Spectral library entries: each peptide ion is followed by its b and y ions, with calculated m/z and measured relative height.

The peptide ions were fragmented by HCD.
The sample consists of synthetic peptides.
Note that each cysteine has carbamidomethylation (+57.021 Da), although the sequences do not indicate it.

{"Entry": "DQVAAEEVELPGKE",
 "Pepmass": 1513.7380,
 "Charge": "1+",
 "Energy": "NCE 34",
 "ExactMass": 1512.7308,
 "Mz": [1398.711, 1270.652, 1171.584, 1100.547, 1084.516, 1029.510, 971.432, 900.467, 842.389, 771.425, 743.321, 672.356, 614.278, 543.314, 485.235, 430.230, 414.198, 343.161, 333.177, 276.155, 244.093, 148.060],
 "i": [110, 115, 272, 275, 640, 322, 2852, 599, 3772, 790, 5493, 1208, 3784, 3813, 3313, 10000, 3579, 3252, 739, 987, 2717, 53],
 "annotation": ["y13", "y12", "y11", "y10", "b10", "y9", "b9", "y8", "b8", "y7", "b7", "y6", "b6", "y5", "b5", "y4", "b4", "b3", "y3", "y2", "b2", "y1"]}

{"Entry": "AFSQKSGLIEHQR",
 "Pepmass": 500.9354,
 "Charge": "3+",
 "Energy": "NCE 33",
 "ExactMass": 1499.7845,
 "Mz": [1067.596, 1061.563, 939.501, 932.520, 852.469, 819.436, 795.447, 715.381, 706.352, 682.363, 649.330, 641.847, 599.814, 598.331, 569.279, 562.298, 534.301, 470.254, 440.236, 434.203, 426.738, 398.227, 341.685, 306.145, 303.178, 285.143, 220.622, 219.113, 175.119],
 "i": [1820, 106, 7168, 211, 3301, 1967, 857, 1687, 1234, 4592, 106, 10000, 81, 850, 9517, 231, 5405, 2549, 6899, 117, 532, 264, 1565, 518, 2333, 620, 1818, 3132, 1740],
 "annotation": ["y9", "b10", "y8", "b9", "y7", "b8", "y6", "y12++", "b7", "y5", "b6", "y11++", "b11++", "y10++", "y4", "b5", "y9++", "y8++", "y3", "b4", "y7++", "y6++", "y5++", "b3", "y2", "y4++", "y3++", "b2", "y1"]}

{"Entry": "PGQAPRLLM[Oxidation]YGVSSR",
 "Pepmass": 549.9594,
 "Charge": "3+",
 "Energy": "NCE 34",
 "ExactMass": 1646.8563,
 "Mz": [1041.540, 980.535, 833.499, 815.372, 775.909, 747.398, 720.415, 693.864, 683.369, 668.336, 650.348, 647.850, 607.331, 600.813, 599.324, 572.303, 505.273, 490.771, 451.230, 448.251, 417.253, 408.189, 360.711, 354.177, 349.183, 334.672, 304.169, 283.140, 262.151, 175.119, 155.081],
 "i": [143, 187, 295, 374, 10000, 3071, 289, 59, 4294, 2505, 99, 5713, 954, 168, 262, 135, 2815, 708, 57, 803, 507, 61, 396, 1213, 1195, 70, 438, 4421, 274, 1519, 2981],
 "annotation": ["y9", "b9", "b8", "y7", "y14++", "y13++", "b7", "b13++", "y12++", "y6", "b12++", "y11++", "b6", "b11++", "y10++", "b10++", "y5", "b9++", "b5", "y4", "b8++", "y7++", "b7++", "b4", "y3", "y6++", "b6++", "b3", "y2", "y1", "b2"]}

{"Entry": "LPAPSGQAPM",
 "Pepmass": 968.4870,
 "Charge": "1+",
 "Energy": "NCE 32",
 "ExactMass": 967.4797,
 "Mz": [855.403, 758.350, 722.383, 687.313, 651.346, 523.287, 466.266, 446.207, 379.234, 318.148, 282.181, 247.111, 211.144],
 "i": [2786, 1512, 10000, 8813, 5547, 731, 948, 398, 427, 1026, 1279, 4270, 1569],
 "annotation": ["y9", "y8", "b8", "y7", "b7", "b6", "b5", "y4", "b4", "y3", "b3", "y2", "b2"]}

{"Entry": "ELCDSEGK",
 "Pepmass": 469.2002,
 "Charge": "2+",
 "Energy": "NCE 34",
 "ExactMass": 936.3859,
 "Mz": [695.266, 535.236, 420.209, 348.137, 333.177, 243.134, 204.134, 147.113],
 "i": [9805, 7720, 6333, 1624, 1072, 1016, 8354, 10000],
 "annotation": ["y6", "y5", "y4", "y6++", "y3", "b2", "y2", "y1"]}

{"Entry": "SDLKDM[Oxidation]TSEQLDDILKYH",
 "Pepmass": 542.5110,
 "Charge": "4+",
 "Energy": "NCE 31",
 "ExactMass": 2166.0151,
 "Mz": [1016.541, 903.457, 894.387, 862.396, 807.355, 788.430, 731.365, 706.308, 694.002, 680.841, 673.403, 655.659, 637.325, 617.965, 576.248, 572.803, 560.319, 559.272, 508.774, 452.232, 447.235, 444.245, 404.181, 394.719, 353.657, 337.205, 319.140, 316.150, 280.663, 203.066, 156.077],
 "i": [1431, 3267, 282, 437, 813, 1849, 520, 1200, 705, 1775, 1276, 2649, 1982, 1189, 424, 1880, 5557, 1040, 2898, 2330, 3784, 405, 390, 1641, 589, 1141, 3594, 690, 451, 4709, 10000],
 "annotation": ["y8", "y7", "b8", "y14++", "b7", "y6", "y12++", "b6", "y17+++", "y11++", "y5", "y16+++", "y10++", "y15+++", "b10++", "y9++", "y4", "b5", "y8++", "y7++", "y3", "b4", "b7++", "y6++", "b6++", "y5++", "y2", "b3", "y4++", "b2", "y1"]}

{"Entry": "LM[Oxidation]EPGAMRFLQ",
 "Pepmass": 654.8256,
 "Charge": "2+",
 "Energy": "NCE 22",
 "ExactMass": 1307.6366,
 "Mz": [1162.575, 1048.524, 919.482, 902.422, 822.429, 765.408, 746.321, 694.370, 615.281, 598.284, 581.791, 563.330, 544.244, 525.249, 524.766, 487.222, 460.245, 411.718, 407.229, 390.169, 261.127, 260.160, 147.076],
 "i": [2241, 5190, 10000, 430, 448, 190, 396, 819, 509, 946, 2408, 683, 113, 533, 1079, 161, 690, 76, 257, 6440, 4282, 532, 2123],
 "annotation": ["b10", "y9", "y8", "b8", "y7", "y6", "b7", "y5", "b6", "y10++", "b10++", "y4", "b5", "b9++", "y9++", "b4", "y8++", "y7++", "y3", "b3", "b2", "y2", "y1"]}